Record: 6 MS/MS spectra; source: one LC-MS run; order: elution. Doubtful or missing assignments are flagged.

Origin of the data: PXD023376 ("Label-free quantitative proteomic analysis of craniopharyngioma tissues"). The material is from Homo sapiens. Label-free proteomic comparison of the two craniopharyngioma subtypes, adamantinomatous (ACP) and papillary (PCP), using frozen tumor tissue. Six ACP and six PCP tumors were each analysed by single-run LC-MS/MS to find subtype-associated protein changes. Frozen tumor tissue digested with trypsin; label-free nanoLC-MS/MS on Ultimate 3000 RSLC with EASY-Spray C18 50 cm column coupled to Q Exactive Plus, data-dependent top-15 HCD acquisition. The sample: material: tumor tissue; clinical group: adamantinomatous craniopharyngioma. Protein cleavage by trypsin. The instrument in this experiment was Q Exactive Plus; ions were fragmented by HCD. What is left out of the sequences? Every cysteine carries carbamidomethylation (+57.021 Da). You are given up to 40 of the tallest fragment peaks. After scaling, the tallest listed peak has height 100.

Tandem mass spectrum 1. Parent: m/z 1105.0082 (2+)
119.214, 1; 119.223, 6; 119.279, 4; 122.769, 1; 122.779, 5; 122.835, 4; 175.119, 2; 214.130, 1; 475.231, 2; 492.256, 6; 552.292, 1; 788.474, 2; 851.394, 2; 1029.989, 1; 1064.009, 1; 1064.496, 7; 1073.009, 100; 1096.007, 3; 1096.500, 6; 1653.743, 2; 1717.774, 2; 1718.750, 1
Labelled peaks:
492.256,y4
1096.500,precursor-17^2+
1096.007,precursor-18^2+
175.119,y1
851.394,b9
1717.774,b18
475.231,y4-17
214.130,b2
552.292,b6
ID: RGPP[+15.9949]GAP[+15.9949]GEMGPQGPP[+15.9949]GEP[+15.9949]GFR (0.25) or RGPP[+15.9949]GAP[+15.9949]GEM[+15.9949]GPQGPPGEP[+15.9949]GFR (0.05) or none of these (0.70)

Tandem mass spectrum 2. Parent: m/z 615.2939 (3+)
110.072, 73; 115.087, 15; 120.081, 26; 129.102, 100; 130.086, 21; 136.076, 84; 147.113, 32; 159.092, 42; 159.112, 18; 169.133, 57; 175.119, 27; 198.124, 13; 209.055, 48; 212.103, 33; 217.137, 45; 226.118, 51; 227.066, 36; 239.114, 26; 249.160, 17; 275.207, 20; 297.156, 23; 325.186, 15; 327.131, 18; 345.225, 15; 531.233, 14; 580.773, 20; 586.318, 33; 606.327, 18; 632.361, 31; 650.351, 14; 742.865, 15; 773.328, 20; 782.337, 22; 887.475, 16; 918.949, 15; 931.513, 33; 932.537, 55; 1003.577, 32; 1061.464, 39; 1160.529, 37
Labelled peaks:
136.076,Y immonium
110.072,H immonium
217.137,a2
1061.464,y9
1160.529,y10
175.119,y1
580.773,y10^2+
327.131,internal DPN
742.865,y13^2+
325.186,internal PNI
345.225,y3
531.233,y9^2+
ID: IMDPNIVGS[+27.9949]EHYDVAR (0.35) or none of these (0.65)

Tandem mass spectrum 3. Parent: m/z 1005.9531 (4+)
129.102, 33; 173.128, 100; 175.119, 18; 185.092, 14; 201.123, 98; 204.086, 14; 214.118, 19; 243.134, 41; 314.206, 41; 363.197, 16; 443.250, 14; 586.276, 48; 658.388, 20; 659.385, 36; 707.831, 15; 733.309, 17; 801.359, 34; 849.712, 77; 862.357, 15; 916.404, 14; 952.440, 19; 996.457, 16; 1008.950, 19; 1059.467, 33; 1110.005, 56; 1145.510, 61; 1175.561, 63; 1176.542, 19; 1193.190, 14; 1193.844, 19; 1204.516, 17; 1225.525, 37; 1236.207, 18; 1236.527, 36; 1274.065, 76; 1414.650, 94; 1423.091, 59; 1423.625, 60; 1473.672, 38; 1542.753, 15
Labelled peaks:
173.128,a2
201.123,b2
1414.650,y13
849.712,y23^3+
1274.065,y23^2+
1175.561,b10
1145.510,y21^2+
1110.005,y20^2+
586.276,y5
314.206,b3
243.134,internal LE
1473.672,b13
1225.525,y22^2+
801.359,y7
1059.467,b19^2+
1008.950,y18^2+
1236.207,y33^3+
175.119,y1
1204.516,y11
707.831,y13^2+
1542.753,y14
1193.190,y32^3+
916.404,y16^2+
185.092,internal PS
443.250,b4
ID: SLLESEDCKLPSNPCATTNACEKPIGSCVTNPCGPR selected as M+1 (0.55) or SLLESEDCKLPSN[+0.9840]PCATTNACEKPIGSCVTNPCGPR (0.30) or none of these (0.15)
Protein: Keratin, type I cuticular Ha3-II (KRT33B, Q14525)

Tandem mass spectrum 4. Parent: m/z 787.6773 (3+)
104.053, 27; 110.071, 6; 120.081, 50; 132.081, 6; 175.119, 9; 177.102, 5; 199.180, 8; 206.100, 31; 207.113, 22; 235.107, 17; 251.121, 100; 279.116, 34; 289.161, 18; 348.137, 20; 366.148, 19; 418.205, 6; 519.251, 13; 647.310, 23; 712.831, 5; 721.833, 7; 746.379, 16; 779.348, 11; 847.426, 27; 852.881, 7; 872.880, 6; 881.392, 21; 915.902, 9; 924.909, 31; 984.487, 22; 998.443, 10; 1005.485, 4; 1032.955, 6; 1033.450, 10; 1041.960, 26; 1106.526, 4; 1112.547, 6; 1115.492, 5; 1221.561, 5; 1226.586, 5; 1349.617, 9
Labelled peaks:
251.121,a2
120.081,F immonium
279.116,b2
924.909,y16^2+
847.426,y7
104.053,M immonium
1041.960,y18^2+
647.310,y5
984.487,y8
207.113,internal FS-28
881.392,y15^2+
348.137,b3-18
366.148,b3
289.161,y2
235.107,internal FS
746.379,y6
519.251,y4
779.348,y13^2+
998.443,y17^2+
1033.450,y18-17^2+
915.902,y16-18^2+
175.119,y1
721.833,y12^2+
852.881,y14^2+
1032.955,y18-18^2+
1112.547,y9
110.071,H immonium
418.205,y3
872.880,y15-17^2+
1226.586,y10
1115.492,y19^2+
712.831,y12-18^2+
ID: MFSFSGFDS[+27.9949]TNQHTVQTENR (0.60) or MFSFSGFDST[+27.9949]NQHTVQTENR (0.25)
Protein: DnaJ homolog subfamily B member 9 (DNAJB9, Q9UBS3)

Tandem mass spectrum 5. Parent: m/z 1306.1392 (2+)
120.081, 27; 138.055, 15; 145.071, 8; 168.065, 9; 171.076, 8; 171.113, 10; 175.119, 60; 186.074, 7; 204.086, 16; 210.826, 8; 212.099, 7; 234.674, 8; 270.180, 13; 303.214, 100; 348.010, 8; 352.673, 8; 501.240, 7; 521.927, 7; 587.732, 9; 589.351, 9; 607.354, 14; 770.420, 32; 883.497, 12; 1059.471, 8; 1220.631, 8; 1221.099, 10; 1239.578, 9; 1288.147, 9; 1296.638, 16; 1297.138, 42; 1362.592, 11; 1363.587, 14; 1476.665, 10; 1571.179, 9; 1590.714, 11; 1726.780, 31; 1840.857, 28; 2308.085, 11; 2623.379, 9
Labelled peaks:
303.214,y2
175.119,y1
1297.138,precursor-17^2+
770.420,b7
1840.857,y15
120.081,F immonium
1296.638,precursor-18^2+
1363.587,y11 isotope
607.354,b6
270.180,b3
883.497,b8
2308.085,b20
1362.592,y11
1590.714,y13
171.113,b2
589.351,b6-18
ID: AVVLSHYIHN[+0.9840]LSSEMFSEFDKR selected as M+1 (0.80) or AVVLSHYIHNLSSEMFSEFDKR selected as M+2 (0.10)
Protein: Prolactin (PRL, P01236)

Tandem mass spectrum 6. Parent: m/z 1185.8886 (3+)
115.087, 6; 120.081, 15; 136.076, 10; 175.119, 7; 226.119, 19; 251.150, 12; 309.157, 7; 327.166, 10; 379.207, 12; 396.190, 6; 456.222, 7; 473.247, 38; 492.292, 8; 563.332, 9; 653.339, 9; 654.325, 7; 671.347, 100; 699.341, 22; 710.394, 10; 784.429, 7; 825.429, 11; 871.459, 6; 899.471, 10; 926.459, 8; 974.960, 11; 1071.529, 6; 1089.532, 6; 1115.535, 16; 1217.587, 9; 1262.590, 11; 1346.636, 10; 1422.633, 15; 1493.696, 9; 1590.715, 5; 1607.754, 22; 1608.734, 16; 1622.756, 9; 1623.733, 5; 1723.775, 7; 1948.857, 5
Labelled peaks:
671.347,y6
473.247,y4
1607.754,b13
226.119,internal PQ
1115.535,y10
1422.633,y12
120.081,F immonium
251.150,b2
379.207,b3
1262.590,y11
974.960,y17^2+
825.429,b7
1346.636,b11
710.394,b6
136.076,Y immonium
327.166,y6-18^2+
563.332,b5
653.339,y6-18
1622.756,y14
1217.587,b10
1493.696,b12
926.459,b8
492.292,b4
175.119,y1
1723.775,y15
654.325,y6-17
456.222,y4-17
784.429,y7
1089.532,b9
1071.529,b9-18
871.459,y8
1590.715,b27^2+
ID: LHQLAFDTYQEFNPQTSLCFS[+27.9949]ESIPTPSNR (0.65) or LHQLAFDTYQEFNPQTSLCFSES[+27.9949]IPTPSNR (0.20)
Protein: Isoform 2 of Somatotropin (GH1, P01241-2)